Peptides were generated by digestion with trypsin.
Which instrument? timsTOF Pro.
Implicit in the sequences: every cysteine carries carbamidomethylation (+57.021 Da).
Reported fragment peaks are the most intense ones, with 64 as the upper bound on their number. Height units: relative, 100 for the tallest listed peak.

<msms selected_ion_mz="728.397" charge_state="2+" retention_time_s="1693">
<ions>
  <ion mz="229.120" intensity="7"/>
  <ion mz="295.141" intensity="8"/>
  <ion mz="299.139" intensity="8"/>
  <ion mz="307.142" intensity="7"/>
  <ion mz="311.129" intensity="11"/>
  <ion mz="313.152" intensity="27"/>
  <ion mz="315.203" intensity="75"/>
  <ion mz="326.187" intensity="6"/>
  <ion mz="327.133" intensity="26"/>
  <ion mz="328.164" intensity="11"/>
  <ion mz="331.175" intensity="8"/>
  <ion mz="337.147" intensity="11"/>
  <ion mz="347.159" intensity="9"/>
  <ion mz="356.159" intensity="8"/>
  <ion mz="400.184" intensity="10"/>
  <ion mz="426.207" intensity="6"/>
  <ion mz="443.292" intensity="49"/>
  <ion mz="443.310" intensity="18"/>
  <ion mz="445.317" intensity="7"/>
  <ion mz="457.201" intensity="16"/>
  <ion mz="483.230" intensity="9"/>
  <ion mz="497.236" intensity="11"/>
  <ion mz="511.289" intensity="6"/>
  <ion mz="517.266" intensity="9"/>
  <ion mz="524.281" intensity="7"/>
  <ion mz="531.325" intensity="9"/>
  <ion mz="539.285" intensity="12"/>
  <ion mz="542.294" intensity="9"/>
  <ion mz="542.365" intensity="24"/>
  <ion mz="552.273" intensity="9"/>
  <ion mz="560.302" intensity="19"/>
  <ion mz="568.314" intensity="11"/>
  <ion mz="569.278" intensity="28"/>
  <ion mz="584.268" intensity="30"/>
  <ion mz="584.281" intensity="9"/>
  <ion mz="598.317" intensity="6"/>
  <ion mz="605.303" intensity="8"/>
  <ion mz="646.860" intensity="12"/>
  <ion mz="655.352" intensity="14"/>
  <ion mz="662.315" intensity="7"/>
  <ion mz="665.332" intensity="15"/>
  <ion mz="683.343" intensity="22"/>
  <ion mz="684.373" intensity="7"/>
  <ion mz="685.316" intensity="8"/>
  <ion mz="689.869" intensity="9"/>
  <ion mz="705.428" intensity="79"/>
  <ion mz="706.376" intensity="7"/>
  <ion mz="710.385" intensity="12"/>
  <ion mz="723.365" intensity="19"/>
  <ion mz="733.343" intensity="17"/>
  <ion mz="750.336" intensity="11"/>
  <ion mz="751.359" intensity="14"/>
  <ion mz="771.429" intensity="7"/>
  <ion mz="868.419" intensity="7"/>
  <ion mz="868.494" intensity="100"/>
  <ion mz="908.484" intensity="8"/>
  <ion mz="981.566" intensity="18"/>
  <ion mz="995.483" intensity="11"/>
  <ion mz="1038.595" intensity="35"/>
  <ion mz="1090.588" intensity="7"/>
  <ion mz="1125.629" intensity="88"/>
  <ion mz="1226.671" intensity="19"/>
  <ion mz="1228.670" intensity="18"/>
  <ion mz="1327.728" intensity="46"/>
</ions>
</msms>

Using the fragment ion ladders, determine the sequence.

Neutral precursor mass: 1454.779 Da, from m/z 728.397 at charge 2+.

y fragments, read from the C-terminus, starting with one water and one proton (19.018):
y? 315.203: +296.185 = residues left unassigned
y? 443.292: +128.089 = K
y? 542.365: +99.073 = V
y? 705.428: +163.063 = Y
y? 868.494: +163.066 = Y
y? 981.566: +113.072 = L/I
y? 1038.595: +57.029 = G
y? 1125.629: +87.034 = S
y? 1226.671: +101.042 = T
y? 1327.728: +101.057 = T
MH+ exceeds the last y ion by 128.06, corresponding to possibly Q, or A + G (order not shown)

Result: [128.06 Da]TTSGLYYVK[296.185 Da], incomplete where a mass is shown. Any L could be I.

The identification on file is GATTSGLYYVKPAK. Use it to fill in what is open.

128.06: GA, 128.059 by calculation
296.185: PAK, 296.185 by calculation
Its calculated mass is 1454.777 Da, and the precursor gives 1454.779.

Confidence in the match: very high, 99%
Assignments: y3 = 315.203, y4 = 443.292, y5 = 542.365, y6 = 705.428, y7 = 868.494, y8 = 981.566, y9 = 1038.595, y10 = 1125.629, y11 = 1226.671, y12 = 1327.728, b8 = 751.359, b13^2 = 655.352, y9-17^2 = 511.289, b4-18 = 313.152, b5-18 = 400.184, b6-18 = 457.201, b8-18 = 733.343, b10-18 = 995.483, a8 = 723.365, internal YY-28 = 299.139, internal YY = 327.133, internal GLYY = 497.236, internal LYYV = 539.285